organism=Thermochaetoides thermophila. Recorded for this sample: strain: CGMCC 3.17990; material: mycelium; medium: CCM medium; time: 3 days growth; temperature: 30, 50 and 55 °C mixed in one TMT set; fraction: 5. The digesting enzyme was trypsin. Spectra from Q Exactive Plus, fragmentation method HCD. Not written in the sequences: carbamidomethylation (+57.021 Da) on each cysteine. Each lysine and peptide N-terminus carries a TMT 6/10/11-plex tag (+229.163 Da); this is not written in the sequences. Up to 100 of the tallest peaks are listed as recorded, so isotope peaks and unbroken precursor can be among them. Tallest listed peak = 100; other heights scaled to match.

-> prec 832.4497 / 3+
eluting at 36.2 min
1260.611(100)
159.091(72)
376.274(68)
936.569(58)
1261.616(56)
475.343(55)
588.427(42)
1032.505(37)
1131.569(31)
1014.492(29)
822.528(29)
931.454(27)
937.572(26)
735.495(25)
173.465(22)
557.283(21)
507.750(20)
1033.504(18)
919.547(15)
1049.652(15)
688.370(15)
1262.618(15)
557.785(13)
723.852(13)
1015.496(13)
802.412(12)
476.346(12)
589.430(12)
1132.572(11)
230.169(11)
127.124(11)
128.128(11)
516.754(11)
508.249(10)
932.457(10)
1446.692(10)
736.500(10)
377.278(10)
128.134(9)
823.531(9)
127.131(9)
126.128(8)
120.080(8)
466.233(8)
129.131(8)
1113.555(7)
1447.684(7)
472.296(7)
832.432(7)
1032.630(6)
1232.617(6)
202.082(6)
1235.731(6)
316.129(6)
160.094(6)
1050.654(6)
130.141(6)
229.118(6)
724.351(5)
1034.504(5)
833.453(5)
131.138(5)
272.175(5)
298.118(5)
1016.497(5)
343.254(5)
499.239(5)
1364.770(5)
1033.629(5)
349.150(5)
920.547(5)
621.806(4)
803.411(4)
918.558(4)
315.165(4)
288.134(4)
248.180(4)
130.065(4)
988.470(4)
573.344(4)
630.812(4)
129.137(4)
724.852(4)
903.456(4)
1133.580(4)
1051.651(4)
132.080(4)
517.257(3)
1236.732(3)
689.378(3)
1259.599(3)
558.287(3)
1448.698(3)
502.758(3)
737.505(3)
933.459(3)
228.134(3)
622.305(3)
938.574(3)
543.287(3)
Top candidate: LETDNETVEWINSFLVK - firm
Formula: C108[13C]8H181N23[15N]2O35
Precursor mass error: -3.5 ppm
Intensity explained: 85%
Bond coverage: 16 of 16
Protein: Putative lipid-binding protein (CTHT_0056130, G0SC68)
Assigned peaks: 1260.611 is b9+ | 159.091 is imm. W | 376.274 is y1+ | 936.569 is y6+ | 1261.616 is b9+ isotope | 475.343 is y2+ | 588.427 is y3+ | 1032.505 is b7+ | 1131.569 is b8+ | 1014.492 is b7-H2O+ | 822.528 is y5+ | 931.454 is b6+ | 937.572 is y6+ isotope | 735.495 is y4+ | 1033.504 is b7+ isotope | 919.547 is y6-NH3+ | 1049.652 is y7+ | 688.370 is b4+ | 1262.618 is b9+ 2nd isotope | 1015.496 is b7-H2O+ isotope | 802.412 is b5+ | 476.346 is y2+ isotope | 589.430 is y3+ isotope | 1132.572 is b8+ isotope | 230.169 is cleaved tag | 127.124 is reporter | 128.128 is reporter | 932.457 is b6+ isotope | 1446.692 is b10+ | 736.500 is y4+ isotope | 377.278 is y1+ isotope | 128.134 is reporter | 823.531 is y5+ isotope | 127.131 is reporter | 126.128 is reporter | 120.080 is imm. F | 129.131 is reporter | 1113.555 is b8-H2O+ | 1447.684 is b10+ isotope | 472.296 is b2+ | 1032.630 is y7-NH3+ | 1232.617 is a9+ | 202.082 is int NS | 1235.731 is y8+ | 316.129 is int EW | 160.094 is imm. W isotope | 1050.654 is y7+ isotope | 130.141 is reporter | 229.118 is int VE | 1034.504 is b7+ 2nd isotope | 131.138 is reporter | 298.118 is int EW-H2O | 1016.497 is b7-H2O+ 2nd isotope | 343.254 is b1+ | 1364.770 is y9+ | 1033.629 is y7-NH3+ isotope | 349.150 is int NSF | 920.547 is y6-NH3+ isotope | 803.411 is b5+ isotope | 918.558 is y6-H2O+ | 315.165 is int INS | 288.134 is int EW-CO | 573.344 is b3+ | 129.137 is reporter | 903.456 is a6+ | 1133.580 is b8+ 2nd isotope | 1051.651 is y7+ 2nd isotope | 1236.732 is y8+ isotope | 689.378 is b4+ isotope | 1448.698 is b10+ 2nd isotope | 737.505 is y4+ 2nd isotope | 933.459 is b6+ 2nd isotope | 228.134 is int IN | 938.574 is y6+ 2nd isotope